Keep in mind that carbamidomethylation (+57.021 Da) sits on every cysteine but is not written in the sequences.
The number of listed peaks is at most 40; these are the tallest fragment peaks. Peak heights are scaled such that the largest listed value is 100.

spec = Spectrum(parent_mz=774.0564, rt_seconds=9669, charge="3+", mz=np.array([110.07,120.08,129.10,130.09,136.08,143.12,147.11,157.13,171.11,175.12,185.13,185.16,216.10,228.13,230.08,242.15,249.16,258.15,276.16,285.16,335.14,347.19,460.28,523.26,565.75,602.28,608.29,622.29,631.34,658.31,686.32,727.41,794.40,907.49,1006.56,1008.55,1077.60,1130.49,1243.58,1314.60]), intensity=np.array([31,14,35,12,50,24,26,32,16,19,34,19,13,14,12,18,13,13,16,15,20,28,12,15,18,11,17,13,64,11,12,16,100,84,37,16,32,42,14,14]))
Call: DKAHAYSQDGGLAVLYGNLAEK, 0.99
Theoretical neutral mass: 2319.1495 Da | Matched intensity: 87% | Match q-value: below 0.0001 | From protein: Dihydroxy-acid dehydratase 1 (ilvD1, Q7WQA2) | Protein positions: 414-435 | Species: Bordetella bronchiseptica | Stretches of unproven order: D1-A5, S7-G11, G17-N18
Fragment ions: 110.07 (Imm-H); 129.10 (y1-H2O); 130.09 (y1-NH3); 136.08 (Imm-Y); 143.12 (int. GL-CO); 147.11 (y1); 157.13 (int. LA-CO); 171.11 (int. GL); 185.13 (int. LA); 216.10 (int. SQ); 228.13 (int. NL); 230.08 (int. DGG); 242.15 (int. GLA); 258.15 (y2-H2O); 276.16 (y2); 285.16 (int. GNL); 335.14 (int. YGN); 347.19 (y3); 460.28 (y4); 523.26 (b5); 565.75 (b11^2); 622.29 (b12^2); 631.34 (y6); 686.32 (b6); 794.40 (y7); 907.49 (y8); 1006.56 (y9); 1077.60 (y10); 1130.49 (b11); 1243.58 (b12); 1314.60 (b13)

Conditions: Biological source: Bordetella bronchiseptica. Recorded for this sample: material: cells; medium: Stainer-Scholte medium. The sample was digested using trypsin. The mass spectrometer used for acquisition was Q Exactive.